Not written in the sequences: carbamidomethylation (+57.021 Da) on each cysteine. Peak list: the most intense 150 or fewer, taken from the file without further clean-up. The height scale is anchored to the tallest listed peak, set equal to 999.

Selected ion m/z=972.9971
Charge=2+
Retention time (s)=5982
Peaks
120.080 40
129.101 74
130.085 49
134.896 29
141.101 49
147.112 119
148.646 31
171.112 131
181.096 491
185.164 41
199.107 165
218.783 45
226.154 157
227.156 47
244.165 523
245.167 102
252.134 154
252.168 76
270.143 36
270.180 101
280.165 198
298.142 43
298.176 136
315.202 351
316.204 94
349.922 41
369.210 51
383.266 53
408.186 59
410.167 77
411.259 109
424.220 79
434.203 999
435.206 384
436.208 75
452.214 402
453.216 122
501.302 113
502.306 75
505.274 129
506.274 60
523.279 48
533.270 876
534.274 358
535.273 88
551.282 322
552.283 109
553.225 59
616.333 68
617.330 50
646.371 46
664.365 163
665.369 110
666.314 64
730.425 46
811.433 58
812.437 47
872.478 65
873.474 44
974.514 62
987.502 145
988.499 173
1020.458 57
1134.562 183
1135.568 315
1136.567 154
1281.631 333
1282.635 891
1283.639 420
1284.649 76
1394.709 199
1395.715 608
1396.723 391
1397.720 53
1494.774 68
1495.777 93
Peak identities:
mz,ion
147.112,y1
244.165,y2
315.202,y3
872.478,y8
987.502,y9
1134.562,y10
1281.631,y11
1394.709,y12
452.214,b5
551.282,b6
664.365,b7
811.433,b8
129.101,y1-18
130.085,y1-17
226.154,y2-18
298.176,y3-17
411.259,y4-17
434.203,b5-18
533.270,b6-18
424.220,a5
171.112,int. PT-28
181.096,int. PT-18
199.107,int. PT
252.134,int. APT-18
270.143,int. APT
369.210,int. APTV
410.167,int. FFD
120.080,immonium F
227.156,y2-18 M+1
245.167,y2 M+1
316.204,y3 M+1
435.206,b5-18 M+1
436.208,b5-18 M+2
453.216,b5 M+1
534.274,b6-18 M+1
535.273,b6-18 M+2
552.283,b6 M+1
665.369,b7 M+1
812.437,b8 M+1
873.474,y8 M+1
988.499,y9 M+1
Sequence: [-17.0265]-QAAPTVIFFDEIDSIAPK - firm
Modifications: cyclisation to pyroglutamate on the N-terminus
Theoretical neutral mass: 1943.9880 Da
Precursor mass error: -4.3 ppm
Bonds covered: 9 of 17
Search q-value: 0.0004
Protein match: Transitional endoplasmic reticulum ATPase (HNP90_001369, A0A7J9PIB7)
Protein's organism: Methanococcus maripaludis
Measured neutral mass: 1943.980 Da

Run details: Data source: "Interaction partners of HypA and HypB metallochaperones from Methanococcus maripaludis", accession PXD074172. Source organism: Methanococcus maripaludis. Conditions of this sample: material: Strep-Tactin affinity-purified protein complexes. Digestion: trypsin. Spectrometer: Orbitrap Fusion Lumos.